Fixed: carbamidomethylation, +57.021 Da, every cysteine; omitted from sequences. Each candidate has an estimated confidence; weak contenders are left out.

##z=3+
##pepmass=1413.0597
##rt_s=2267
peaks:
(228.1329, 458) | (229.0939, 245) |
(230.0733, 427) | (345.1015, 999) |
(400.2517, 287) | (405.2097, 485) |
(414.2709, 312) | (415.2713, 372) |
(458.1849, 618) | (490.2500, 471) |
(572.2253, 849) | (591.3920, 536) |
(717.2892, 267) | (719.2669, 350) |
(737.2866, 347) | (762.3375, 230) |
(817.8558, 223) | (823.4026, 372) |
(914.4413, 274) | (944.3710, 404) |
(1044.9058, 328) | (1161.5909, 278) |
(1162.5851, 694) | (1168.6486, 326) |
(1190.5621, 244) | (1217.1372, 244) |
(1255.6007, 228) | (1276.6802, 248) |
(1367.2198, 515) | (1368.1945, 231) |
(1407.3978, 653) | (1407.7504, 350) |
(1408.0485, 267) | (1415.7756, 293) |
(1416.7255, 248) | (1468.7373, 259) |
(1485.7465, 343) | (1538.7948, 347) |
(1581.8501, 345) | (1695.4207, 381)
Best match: NDDLNYIQTLLTVSLTLHLLQADEHTLPIAADLMTSSR at M+1 [45%]; or NDDLNYIQTLLTVSLTLHLLQ[+0.9840]ADEHTLPIAADLMTSSR [10%]
Deamidation and a 13C precursor both add about 1 Da.
Assigned peaks, assuming the first:
  1161.59 y11
  914.44 y17²⁺
  1367.22 y25²⁺
  1416.73 y26²⁺
  230.07 b2
  345.10 b3
  458.18 b4
  572.23 b5
  1190.56 b10
  1407.75 y26-H2O²⁺
  717.29 b6-H2O
  1485.75 b13-H2O
  405.21 int YIQ
  1162.59 y11 isotope

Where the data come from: Digestion was done with trypsin. Fragmentation was done with CID.